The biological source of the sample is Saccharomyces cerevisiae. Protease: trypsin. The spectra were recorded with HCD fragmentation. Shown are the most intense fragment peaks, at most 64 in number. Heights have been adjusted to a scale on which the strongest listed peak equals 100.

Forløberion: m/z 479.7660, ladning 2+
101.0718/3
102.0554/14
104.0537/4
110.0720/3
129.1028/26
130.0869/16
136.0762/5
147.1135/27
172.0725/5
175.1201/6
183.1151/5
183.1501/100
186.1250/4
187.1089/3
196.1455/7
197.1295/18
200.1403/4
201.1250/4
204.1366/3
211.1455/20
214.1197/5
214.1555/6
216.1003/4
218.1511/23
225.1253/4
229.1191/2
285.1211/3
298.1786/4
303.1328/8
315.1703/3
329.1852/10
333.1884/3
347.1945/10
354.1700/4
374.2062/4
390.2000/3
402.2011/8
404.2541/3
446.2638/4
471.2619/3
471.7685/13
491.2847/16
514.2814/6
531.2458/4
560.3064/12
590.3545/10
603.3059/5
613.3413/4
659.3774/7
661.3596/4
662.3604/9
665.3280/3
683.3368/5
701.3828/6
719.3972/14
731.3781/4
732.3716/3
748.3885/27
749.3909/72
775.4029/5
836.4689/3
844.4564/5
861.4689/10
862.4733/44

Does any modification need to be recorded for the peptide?
Nope.

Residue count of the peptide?
Peptide length = 9 residues.

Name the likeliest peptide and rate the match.
PLSTNVEAK, secure

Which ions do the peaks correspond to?
183.15	a2
147.11	y1
748.39	y7
129.10	y1-H2O
218.15	y2
211.15	b2
130.09	y1-NH3
102.06	immonium E
560.31	y5
861.47	y8
347.19	y3
329.19	y3-H2O
402.20	int. STNV
303.13	int. STN
214.12	int. NV
661.36	y6
200.14	y2-H2O
201.13	y2-NH3
298.18	b3
446.26	y4
216.10	int. TN
186.13	int. NV-CO
315.17	int. TNV
285.12	int. STN-H2O
229.12	int. VE

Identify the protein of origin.
Non-selective voltage-gated ion channel 1 (POR1, P04840), residues 53 to 61.

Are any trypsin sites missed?
No missed cleavages.